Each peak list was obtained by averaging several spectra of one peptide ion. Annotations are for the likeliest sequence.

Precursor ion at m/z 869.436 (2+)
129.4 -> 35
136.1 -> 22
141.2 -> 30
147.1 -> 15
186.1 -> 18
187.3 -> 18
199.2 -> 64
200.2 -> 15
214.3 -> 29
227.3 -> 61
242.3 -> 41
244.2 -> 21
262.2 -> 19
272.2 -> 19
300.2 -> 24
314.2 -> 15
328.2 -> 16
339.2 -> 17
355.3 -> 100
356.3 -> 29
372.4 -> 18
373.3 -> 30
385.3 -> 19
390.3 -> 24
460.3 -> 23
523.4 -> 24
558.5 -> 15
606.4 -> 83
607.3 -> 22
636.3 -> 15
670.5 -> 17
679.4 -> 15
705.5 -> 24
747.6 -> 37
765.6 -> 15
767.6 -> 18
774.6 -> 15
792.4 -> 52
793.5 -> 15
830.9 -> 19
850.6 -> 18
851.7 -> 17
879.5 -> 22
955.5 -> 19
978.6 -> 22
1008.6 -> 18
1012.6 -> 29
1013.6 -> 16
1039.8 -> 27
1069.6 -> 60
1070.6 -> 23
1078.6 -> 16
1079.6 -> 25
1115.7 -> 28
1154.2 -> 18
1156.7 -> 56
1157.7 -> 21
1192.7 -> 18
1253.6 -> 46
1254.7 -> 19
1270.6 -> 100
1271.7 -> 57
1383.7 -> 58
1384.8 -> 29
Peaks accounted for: 147.1: y1 +K, 262.2: y2 +D, 390.3: y3 +Q, 606.4: y5 +SE, 705.5: y6 +V, 792.4: y7 +S, 955.5: y8 +Y, 1012.6: y9 +G, 1069.6: y10 +G, 1156.7: y11 +S, 1270.6: y12 +N, 1383.7: y13 +I, 227.3: b2 +LL, 355.3: b3 +Q, 244.2: y2-H2O, 372.4: y3-H2O, 373.3: y3-NH3, 1253.6: y12-NH3, 747.6: y14-H2O^2+, 765.6: b8-H2O, 1115.7: b11-NH3, 199.2: a2, 136.1: Imm-Y, 356.3: b3 13C, 607.3: y5 13C, 793.5: y7 13C, 1013.6: y9 13C, 1070.6: y10 13C, 1157.7: y11 13C, 1254.7: y12-NH3 13C, 1271.7: y12 13C, 1384.8: y13 13C
Leading candidate: LLQINSGGYSVSEQDK
Confidence in the match: 0.99
Could also be: none found
Modifications: none; Theoretical neutral mass: 1736.8581 Da; Bonds covered: 13 of 15; Order not shown by the fragments: S12-E13

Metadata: The origin of the sample is Zea mays. The method of fragmentation was HCD. Fragment masses are of low resolution, good to about 0.5 m/z.